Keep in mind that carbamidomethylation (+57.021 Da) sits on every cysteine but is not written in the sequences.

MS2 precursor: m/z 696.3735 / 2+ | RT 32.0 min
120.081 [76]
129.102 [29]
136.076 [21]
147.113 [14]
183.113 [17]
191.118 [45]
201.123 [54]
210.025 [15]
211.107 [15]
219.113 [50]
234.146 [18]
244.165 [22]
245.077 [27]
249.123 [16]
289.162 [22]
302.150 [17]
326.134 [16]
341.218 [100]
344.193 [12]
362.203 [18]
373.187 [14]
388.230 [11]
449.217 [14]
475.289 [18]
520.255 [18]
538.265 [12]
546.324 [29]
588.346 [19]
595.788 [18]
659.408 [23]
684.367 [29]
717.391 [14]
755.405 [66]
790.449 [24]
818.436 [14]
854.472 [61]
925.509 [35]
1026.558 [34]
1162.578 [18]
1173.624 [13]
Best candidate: AFFTAVATNQPPK (0.99)
Modifications: none
Formula: C65H98N16O18
Precursor mass error: +5.7 ppm
Intensity explained: 59%
Backbone bonds with an ion: 9 of 12
From protein: Breast cancer anti-estrogen resistance protein 1 (BCAR1, P56945)
Position in protein: 764-776
Order not shown by the fragments: A1-F2, T8-Q10
Identified fragments: imm(F) = 120.081, y1-H2O = 129.102, y1 = 147.113, a2 = 191.118, b2 = 219.113, y2 = 244.165, internal-FT = 249.123, y3 = 341.218, b4-H2O = 449.217, b5-H2O = 520.255, b5 = 538.265, y6 = 684.367, y7 = 755.405, y8 = 854.472, y9 = 925.509, y10 = 1026.558, y11 = 1173.624

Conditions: Sample origin: Homo sapiens. Recorded for this sample: strain: HUVEC; material: endothelial cell lysate immunoprecipitate; treatment: untreated; time: 0 min; method: nanoLC-MS/MS Q Exactive, label-free DDA. Acquired with HCD fragmentation.